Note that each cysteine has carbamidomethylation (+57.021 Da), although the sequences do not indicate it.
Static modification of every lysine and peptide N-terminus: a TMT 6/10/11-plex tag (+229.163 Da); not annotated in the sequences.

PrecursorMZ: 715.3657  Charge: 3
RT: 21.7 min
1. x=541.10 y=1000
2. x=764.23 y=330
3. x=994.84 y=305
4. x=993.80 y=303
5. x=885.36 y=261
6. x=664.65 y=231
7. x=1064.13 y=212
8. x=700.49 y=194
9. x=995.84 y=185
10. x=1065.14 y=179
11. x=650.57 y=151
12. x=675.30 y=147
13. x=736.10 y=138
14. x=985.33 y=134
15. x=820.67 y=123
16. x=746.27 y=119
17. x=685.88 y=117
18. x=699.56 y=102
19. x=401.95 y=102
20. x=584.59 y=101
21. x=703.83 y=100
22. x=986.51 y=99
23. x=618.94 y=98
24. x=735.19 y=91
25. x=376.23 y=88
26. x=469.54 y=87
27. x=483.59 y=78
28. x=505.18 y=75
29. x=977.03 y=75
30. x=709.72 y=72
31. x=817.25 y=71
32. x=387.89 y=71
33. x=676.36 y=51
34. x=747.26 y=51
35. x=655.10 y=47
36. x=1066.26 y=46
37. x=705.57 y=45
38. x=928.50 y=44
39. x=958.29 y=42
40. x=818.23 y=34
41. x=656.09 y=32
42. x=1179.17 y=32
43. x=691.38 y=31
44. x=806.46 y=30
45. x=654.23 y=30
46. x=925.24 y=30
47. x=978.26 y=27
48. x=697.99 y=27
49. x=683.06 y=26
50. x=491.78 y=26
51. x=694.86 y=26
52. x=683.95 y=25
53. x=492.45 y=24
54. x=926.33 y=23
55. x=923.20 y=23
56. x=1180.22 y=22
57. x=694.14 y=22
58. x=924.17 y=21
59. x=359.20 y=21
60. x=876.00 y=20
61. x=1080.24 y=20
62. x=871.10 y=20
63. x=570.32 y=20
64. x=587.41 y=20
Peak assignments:
y3: 376.23
y4: 505.18
y6: 675.30
y7: 746.27
y8: 817.25
y13++: 736.10
b1: 587.41
b3++: 401.95
b5++: 541.10
b6++: 584.59
b7++: 664.65
b9++: 735.19
b10++: 764.23
b11++: 820.67
b12++: 885.36
b13++: 928.50
b14++: 985.33
y3-NH3: 359.20
y6 iso1: 676.36
y7 iso1: 747.26
y8 iso1: 818.23
Best match: KSQYDSCAAGLESNR (high, 99%)
PTMs: only the fixed ones | Formula: C83[13C]8H148N24[15N]2O31S | Calculated mass: 2143.0734 Da | Share of listed intensity explained: 51% | Backbone bonds with an ion: 13 of 14 | Neutral mass: 2143.075 Da | Order not shown by the fragments: Y4-D5

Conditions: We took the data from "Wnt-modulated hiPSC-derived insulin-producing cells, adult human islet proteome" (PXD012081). Material from Homo sapiens was analysed. Conditions of this sample: run type: fraction series; material: hiPSC-derived pancreatic endocrine cells and adult pancreatic islets (mixed in TMT pool); extract: basic pH reversed-phase peptide fraction. The enzyme used for digestion was trypsin. Measured on Orbitrap Fusion (CID). MS2 resolution: low (0.5 m/z tolerance).